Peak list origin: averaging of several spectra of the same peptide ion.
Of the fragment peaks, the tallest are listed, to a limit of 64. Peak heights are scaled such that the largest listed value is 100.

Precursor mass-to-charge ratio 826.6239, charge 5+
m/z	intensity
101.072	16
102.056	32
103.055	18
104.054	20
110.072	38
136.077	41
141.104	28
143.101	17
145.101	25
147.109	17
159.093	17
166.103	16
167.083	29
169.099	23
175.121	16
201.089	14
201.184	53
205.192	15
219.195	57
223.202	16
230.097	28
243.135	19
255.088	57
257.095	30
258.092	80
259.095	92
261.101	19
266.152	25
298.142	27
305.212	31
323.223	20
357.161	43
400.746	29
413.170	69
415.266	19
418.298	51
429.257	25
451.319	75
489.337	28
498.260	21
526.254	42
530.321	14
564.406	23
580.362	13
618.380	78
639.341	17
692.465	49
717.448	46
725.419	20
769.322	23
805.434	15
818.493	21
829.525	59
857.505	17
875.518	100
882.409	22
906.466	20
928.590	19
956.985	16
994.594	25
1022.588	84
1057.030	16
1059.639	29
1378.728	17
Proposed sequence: (itraq8)-LAEVTGFPC(cam)VPAEDLIEATSDC(cam)GAYVMVHGALK(itraq8), 0.99
Modifications: an iTRAQ 8-plex tag on the N-terminus, carbamidomethylation on C9, carbamidomethylation on C22 and an iTRAQ 8-plex tag on K33; Chemical formula: C168[13C]14H290N44[15N]2O56S3; Matched intensity: 67%; Protein: Aspartate ammonia-lyase (aspA, P0AC38); Species: Escherichia coli
Assignments: {"b6": 875.518, "b7": 1022.588, "int. PC(cam)": 258.092, "b3": 618.380, "y1": 451.319, "int. PAED": 413.170, "y5": 829.525, "b1": 418.298, "y4": 692.465, "b4": 717.448, "int. PC(cam)V": 357.161, "int. PAEDL": 526.254, "imm Y": 136.077, "imm H": 110.072, "imm E": 102.056, "cleaved tag": 305.212, "y7": 1059.639, "int. PC(cam)-CO": 230.097, "int. PA-CO": 141.104, "b2": 489.337, "int. PAE": 298.142, "a7": 994.594, "y2": 564.406, "int. PA": 169.099, "b5": 818.493, "y14++": 906.466, "y11++": 725.419, "imm M": 104.054, "y6": 928.590, "y5++": 415.266, "int. IE": 243.135, "int. PAEDLI": 639.341, "b10": 1378.728, "b6-H2O": 857.505, "y15++": 956.985, "y17++": 1057.030, "y12++": 805.434, "int. AE": 201.089, "y7++": 530.321}

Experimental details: The material is from Escherichia coli. The fragmentation method was HCD.